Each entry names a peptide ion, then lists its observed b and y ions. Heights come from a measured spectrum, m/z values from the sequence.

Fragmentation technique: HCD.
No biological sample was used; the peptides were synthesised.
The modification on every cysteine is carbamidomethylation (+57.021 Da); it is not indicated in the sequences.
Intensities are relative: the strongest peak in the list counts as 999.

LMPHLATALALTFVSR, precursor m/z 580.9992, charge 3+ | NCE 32
1262.747 ... 22 <y12>
1149.663 ... 21 <y11>
1132.655 ... 34 <b11>
1078.625 ... 10 <y10>
1019.571 ... 333 <b10>
977.578 ... 17 <y9>
948.534 ... 261 <b9>
835.449 ... 427 <b8>
793.457 ... 362 <y7>
764.412 ... 47 <b7>
748.933 ... 30 <y14++>
740.423 ... 22 <b14++>
722.420 ... 457 <y6>
700.406 ... 18 <y13++>
663.365 ... 62 <b6>
617.355 ... 11 <b12++>
609.336 ... 999 <y5>
592.328 ... 95 <b5>
510.289 ... 52 <b10++>
508.288 ... 577 <y4>
479.243 ... 30 <b4>
474.770 ... 55 <b9++>
418.228 ... 65 <b8++>
382.710 ... 11 <b7++>
361.713 ... 16 <y6++>
361.219 ... 277 <y3>
305.171 ... 41 <y5++>
262.151 ... 97 <y2>
254.648 ... 23 <y4++>
245.132 ... 68 <b2>
175.119 ... 69 <y1>

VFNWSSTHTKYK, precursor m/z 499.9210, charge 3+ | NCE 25
1137.569 ... 8 <y9>
951.489 ... 99 <y8>
864.457 ... 38 <y7>
777.425 ... 13 <y6>
699.844 ... 598 <y11++>
676.378 ... 13 <y5>
634.298 ... 7 <b5>
626.309 ... 999 <y10++>
569.288 ... 222 <y9++>
539.319 ... 19 <y4>
476.248 ... 86 <y8++>
438.271 ... 16 <y3>
432.732 ... 19 <y7++>
361.187 ... 39 <b3>
310.176 ... 27 <y2>
247.144 ... 204 <b2>
147.113 ... 37 <y1>

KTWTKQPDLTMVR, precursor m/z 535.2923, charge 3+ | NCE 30
1188.641 ... 39 <y10>
1087.593 ... 39 <y9>
959.498 ... 129 <y8>
831.439 ... 999 <y7>
773.430 ... 112 <b6>
738.387 ... 757 <y12++>
734.387 ... 199 <y6>
687.864 ... 427 <y11++>
645.372 ... 297 <b5>
619.360 ... 438 <y5>
600.325 ... 38 <b10++>
594.824 ... 177 <y10++>
549.801 ... 38 <b9++>
544.300 ... 230 <y9++>
517.277 ... 120 <b4>
506.276 ... 403 <y4>
493.259 ... 144 <b8++>
480.253 ... 19 <y8++>
416.229 ... 614 <b3>
416.223 ... 614 <y7++>
405.228 ... 124 <y3>
387.219 ... 115 <b6++>
274.187 ... 73 <y2>
230.150 ... 214 <b2>
175.119 ... 248 <y1>